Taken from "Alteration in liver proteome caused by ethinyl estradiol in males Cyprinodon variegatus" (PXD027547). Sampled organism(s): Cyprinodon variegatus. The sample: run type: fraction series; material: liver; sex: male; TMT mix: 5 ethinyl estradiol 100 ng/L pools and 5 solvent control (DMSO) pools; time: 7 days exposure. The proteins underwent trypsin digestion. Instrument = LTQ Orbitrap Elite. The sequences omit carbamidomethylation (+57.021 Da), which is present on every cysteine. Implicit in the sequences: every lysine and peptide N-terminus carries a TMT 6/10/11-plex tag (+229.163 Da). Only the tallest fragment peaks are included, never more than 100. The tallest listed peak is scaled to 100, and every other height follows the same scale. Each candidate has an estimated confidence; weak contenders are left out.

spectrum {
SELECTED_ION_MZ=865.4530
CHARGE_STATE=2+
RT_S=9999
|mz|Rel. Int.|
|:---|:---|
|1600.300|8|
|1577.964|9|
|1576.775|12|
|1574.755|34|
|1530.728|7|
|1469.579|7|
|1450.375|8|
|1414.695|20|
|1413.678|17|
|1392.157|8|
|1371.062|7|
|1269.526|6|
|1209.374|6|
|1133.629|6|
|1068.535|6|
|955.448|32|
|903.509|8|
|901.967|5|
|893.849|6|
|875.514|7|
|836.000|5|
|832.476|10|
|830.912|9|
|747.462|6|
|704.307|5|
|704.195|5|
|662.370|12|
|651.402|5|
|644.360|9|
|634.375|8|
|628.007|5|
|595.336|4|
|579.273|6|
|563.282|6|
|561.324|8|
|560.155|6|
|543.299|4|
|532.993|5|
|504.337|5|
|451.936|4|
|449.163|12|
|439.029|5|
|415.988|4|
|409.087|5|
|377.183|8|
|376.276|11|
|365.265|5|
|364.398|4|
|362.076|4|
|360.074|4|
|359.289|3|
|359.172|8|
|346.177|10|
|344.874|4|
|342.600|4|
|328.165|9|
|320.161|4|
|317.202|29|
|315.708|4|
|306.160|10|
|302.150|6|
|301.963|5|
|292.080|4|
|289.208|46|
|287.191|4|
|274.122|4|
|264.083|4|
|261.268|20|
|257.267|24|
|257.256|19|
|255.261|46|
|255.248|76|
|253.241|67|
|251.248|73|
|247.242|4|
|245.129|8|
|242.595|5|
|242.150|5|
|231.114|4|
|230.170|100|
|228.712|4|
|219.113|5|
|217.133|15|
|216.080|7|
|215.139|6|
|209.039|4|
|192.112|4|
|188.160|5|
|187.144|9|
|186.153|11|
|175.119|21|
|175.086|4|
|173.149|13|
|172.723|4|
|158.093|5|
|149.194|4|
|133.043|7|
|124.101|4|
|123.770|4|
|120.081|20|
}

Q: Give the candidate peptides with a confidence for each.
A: SPFTLGAFTLCMR
Estimated confidence: firm, 99%
Other possibilities: n/a

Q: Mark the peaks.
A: [(230.170, "intact tag"), (289.208, "a1"), (955.448, "y8"), (317.202, "b1"), (175.119, "y1"), (120.081, "F immonium"), (662.370, "b4"), (449.163, "y3-NH3"), (346.177, "int(PFT)"), (832.476, "b6"), (306.160, "y2"), (328.165, "int(PFT-H2O)"), (644.360, "b4-H2O"), (903.509, "b7"), (634.375, "a4"), (377.183, "int(GAFT)"), (561.324, "b3"), (133.043, "C(cam) immonium"), (875.514, "a7"), (579.273, "y4"), (302.150, "int(AFT-H2O)"), (1133.629, "b9-H2O"), (1068.535, "y9"), (158.093, "y1-NH3"), (242.150, "int(LGA)"), (320.161, "int(AFT)")]